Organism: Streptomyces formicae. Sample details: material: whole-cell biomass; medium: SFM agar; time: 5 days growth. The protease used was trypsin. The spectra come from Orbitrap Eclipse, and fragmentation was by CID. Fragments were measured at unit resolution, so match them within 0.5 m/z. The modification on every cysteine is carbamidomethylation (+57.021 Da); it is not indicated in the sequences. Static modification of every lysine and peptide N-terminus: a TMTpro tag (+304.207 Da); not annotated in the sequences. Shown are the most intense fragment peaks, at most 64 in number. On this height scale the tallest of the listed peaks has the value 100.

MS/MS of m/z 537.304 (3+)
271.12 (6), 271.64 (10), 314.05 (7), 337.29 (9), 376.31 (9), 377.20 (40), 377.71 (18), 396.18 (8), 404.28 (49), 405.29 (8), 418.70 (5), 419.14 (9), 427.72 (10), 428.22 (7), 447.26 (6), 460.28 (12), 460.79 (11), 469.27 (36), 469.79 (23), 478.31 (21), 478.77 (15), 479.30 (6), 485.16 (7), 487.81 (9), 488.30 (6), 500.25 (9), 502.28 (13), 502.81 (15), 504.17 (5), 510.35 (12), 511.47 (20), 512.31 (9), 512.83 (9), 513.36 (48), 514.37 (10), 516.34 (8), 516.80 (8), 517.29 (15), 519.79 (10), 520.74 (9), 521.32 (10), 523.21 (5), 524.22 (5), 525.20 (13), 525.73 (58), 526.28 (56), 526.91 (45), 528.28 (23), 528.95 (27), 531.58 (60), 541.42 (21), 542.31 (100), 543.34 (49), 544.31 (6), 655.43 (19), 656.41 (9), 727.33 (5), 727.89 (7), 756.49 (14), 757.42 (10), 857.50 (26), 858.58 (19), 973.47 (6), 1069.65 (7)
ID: VHPDTTLPQAAR (99%)
Modifications: only the fixed ones | Molecular formula: C64[13C]7H117N19[15N]2O21 | Matched intensity: 41% | Backbone bonds with an ion: 6 of 11 | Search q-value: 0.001 | Neutral mass: 1608.890 Da | Specificity: one end was not made by the enzyme
Ion assignments:
271.12 6 b2^2
271.64 10 none
314.05 7 none
337.29 9 none
376.31 9 a1
377.20 40 b4^2
377.71 18 none
396.18 8 none
404.28 49 b1
405.29 8 b1 iso1
418.70 5 none
419.14 9 none
427.72 10 b5^2
428.22 7 none
447.26 6 none
460.28 12 none
460.79 11 none
469.27 36 b6-H2O^2
469.79 23 none
478.31 21 none
478.77 15 none
479.30 6 none
485.16 7 none
487.81 9 none
488.30 6 none
500.25 9 none
502.28 13 none
502.81 15 none
504.17 5 none
510.35 12 none
511.47 20 none
512.31 9 none
512.83 9 none
513.36 48 a2
514.37 10 none
516.34 8 none
516.80 8 none
517.29 15 none
519.79 10 none
520.74 9 none
521.32 10 none
523.21 5 none
524.22 5 y5-H2O
525.20 13 none
525.73 58 none
526.28 56 none
526.91 45 none
528.28 23 none
528.95 27 none
531.58 60 prec-H2O^3
541.42 21 b2
542.31 100 y5
543.34 49 none
544.31 6 none
655.43 19 y6
656.41 9 y6 iso1
727.33 5 none
727.89 7 none
756.49 14 y7
757.42 10 none
857.50 26 y8
858.58 19 none
973.47 6 none
1069.65 7 y10